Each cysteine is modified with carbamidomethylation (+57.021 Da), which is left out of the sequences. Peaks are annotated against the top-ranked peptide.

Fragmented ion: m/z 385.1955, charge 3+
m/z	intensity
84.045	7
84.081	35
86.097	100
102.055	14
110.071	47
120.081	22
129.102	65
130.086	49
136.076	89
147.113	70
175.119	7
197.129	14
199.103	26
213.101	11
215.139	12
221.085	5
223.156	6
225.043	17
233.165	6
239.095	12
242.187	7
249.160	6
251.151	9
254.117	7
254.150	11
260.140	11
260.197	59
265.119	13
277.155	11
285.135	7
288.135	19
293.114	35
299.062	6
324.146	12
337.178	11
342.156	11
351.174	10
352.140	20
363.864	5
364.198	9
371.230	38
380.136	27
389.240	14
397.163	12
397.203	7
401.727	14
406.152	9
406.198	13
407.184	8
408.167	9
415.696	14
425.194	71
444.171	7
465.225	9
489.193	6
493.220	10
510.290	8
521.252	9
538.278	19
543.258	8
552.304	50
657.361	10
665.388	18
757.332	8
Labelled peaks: 84.045 = imm. E-H2O | 84.081 = imm. K-NH3 | 86.097 = imm. L/I | 102.055 = imm. E | 110.071 = imm. H | 120.081 = imm. F | 129.102 = y1-H2O | 130.086 = y1-NH3 | 136.076 = imm. Y | 147.113 = y1 | 223.156 = int(HI-CO) | 242.187 = y2-H2O | 249.160 = int(IY-CO) | 251.151 = int(HI) | 260.197 = y2 | 265.119 = int(YE-CO) | 277.155 = int(IY) | 285.135 = int(FH) | 288.135 = b3-CH4SO | 293.114 = int(YE) | 342.156 = int(GFH) | 363.864 = precursor-CH4SO(3+) | 371.230 = y3-H2O | 389.240 = y3 | 401.727 = y6(2+) | 406.198 = int(IYE) | 425.194 = b4-CH4SO | 489.193 = b4 | 538.278 = b5-CH4SO | 543.258 = int(HIYE) | 552.304 = y4 | 665.388 = y5
Proposed sequence: M[+15.9949]GFHIYEIK - confident, 99%
PTMs: oxidation on M1; Molecular formula: C54H80N12O14S; Error: +0.8 ppm; Intensity explained: 72%; Order taken from the database: M1-F3

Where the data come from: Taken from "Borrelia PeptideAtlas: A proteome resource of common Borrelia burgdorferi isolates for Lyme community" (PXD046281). Organism of origin: Borreliella burgdorferi. Sample details: run type: fraction series; strain: B31-5A4; extract: total proteome, high pH reversed-phase fractionation; fraction: fraction 3.